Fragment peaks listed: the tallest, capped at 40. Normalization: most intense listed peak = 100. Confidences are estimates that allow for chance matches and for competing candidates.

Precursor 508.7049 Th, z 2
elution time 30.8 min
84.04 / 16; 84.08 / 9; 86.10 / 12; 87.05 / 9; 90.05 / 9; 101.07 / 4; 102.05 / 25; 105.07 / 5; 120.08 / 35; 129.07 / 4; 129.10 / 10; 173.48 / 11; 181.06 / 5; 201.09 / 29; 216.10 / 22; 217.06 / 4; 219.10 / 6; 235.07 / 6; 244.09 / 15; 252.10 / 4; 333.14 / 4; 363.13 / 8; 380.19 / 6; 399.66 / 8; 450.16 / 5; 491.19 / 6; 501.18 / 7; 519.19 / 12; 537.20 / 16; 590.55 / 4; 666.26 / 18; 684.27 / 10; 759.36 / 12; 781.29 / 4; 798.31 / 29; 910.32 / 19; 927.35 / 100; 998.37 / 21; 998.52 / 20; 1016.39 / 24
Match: SQM(ox)SSFNEA (confident, 99%)
Calculated mass: 1015.3917 Da; Precursor mass error: +3.5 ppm; Backbone bonds with an ion: 7 of 8
Annotation: 84.04 = immonium E-H2O, 87.05 = immonium N, 90.05 = y1, 101.07 = immonium Q, 102.05 = immonium E, 120.08 = immonium F, 201.09 = y2-H2O, 216.10 = b2, 217.06 = internal M(ox)S-H2O, 219.10 = y2, 235.07 = internal M(ox)S, 244.09 = internal NE, 333.14 = y3, 363.13 = b3, 450.16 = b4, 519.19 = b5-H2O, 537.20 = b5, 666.26 = b6-H2O, 684.27 = b6, 781.29 = b7-NH3, 798.31 = b7, 910.32 = b8-NH3, 927.35 = b8

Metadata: This one is from Homo sapiens. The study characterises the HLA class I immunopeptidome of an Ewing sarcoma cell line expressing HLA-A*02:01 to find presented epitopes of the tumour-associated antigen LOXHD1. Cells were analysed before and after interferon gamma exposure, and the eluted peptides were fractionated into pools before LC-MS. Experimental condition: run type: fraction series; strain: SK-N-MC expressing HLA-A*02:01; material: cells; health: Ewing sarcoma; treatment: untreated; extract: HLA class I peptides (bb7.2 immunoprecipitation); fraction: 2. The spectra come from peptides that were not subjected to protease digestion. Instrument used: Orbitrap Fusion.